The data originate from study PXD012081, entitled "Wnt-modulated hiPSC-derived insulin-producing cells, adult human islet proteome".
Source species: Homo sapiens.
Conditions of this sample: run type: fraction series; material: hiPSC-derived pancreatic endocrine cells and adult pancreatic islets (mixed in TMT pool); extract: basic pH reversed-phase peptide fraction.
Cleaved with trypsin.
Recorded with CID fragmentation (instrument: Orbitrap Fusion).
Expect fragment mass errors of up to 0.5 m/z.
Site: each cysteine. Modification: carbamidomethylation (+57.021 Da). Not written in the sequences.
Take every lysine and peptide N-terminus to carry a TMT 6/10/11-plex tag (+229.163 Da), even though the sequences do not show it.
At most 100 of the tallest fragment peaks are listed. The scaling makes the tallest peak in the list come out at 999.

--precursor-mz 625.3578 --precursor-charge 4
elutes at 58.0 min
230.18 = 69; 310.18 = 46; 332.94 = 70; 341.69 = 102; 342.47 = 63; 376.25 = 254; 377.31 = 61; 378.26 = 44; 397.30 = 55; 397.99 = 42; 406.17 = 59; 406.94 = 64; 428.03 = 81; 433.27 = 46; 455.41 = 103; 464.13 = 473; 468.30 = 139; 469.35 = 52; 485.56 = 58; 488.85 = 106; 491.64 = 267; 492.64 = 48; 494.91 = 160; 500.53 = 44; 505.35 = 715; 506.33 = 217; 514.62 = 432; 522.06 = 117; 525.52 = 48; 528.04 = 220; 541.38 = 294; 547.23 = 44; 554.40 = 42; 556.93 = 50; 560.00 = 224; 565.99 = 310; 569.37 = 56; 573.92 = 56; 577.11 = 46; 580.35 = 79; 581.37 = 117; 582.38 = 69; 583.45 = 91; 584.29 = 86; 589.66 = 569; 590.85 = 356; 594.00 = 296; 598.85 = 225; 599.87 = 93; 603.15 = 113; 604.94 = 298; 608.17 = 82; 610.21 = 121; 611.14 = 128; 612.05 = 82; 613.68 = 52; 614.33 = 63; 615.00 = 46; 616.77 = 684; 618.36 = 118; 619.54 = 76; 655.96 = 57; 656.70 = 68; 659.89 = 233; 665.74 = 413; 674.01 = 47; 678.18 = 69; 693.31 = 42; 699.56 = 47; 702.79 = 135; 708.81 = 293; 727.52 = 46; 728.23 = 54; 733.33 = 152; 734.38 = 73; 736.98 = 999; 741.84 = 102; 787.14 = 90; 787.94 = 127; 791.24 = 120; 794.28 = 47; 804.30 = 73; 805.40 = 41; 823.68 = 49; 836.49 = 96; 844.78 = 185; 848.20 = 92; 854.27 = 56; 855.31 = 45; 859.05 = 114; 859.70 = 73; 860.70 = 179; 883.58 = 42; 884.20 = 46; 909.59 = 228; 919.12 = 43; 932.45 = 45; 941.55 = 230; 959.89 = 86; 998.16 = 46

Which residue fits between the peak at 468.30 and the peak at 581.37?
The distance between the peaks is 113.07, which fits the residue mass of leucine or isoleucine (L/I), 113.08.

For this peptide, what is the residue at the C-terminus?
Residue: lysine (K).

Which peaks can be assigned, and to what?
376.25 = y(1); 505.35 = y(2); 618.36 = y(3); 733.33 = y(4); 491.64 = y(9)³⁺; 787.14 = y(10)²⁺; 844.78 = y(11)²⁺; 959.89 = y(13)²⁺; 468.30 = b(2); 581.37 = b(3); 341.69 = b(4)²⁺; 464.13 = b(6)²⁺; 514.62 = b(7)²⁺; 741.84 = b(9)²⁺; 494.91 = b(9)³⁺; 791.24 = b(10)²⁺; 848.20 = b(11)²⁺; 565.99 = b(11)³⁺; 883.58 = b(12)²⁺; 589.66 = b(12)³⁺; 665.74 = b(14)³⁺; 377.31 = y(1)+i; 469.35 = b(2)+i; 506.33 = y(2)+i; 734.38 = y(4)+i

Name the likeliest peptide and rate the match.
THLTEDTPKVNADIEK (very strong)

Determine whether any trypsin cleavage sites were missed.
The number of missed sites is 1: after K9.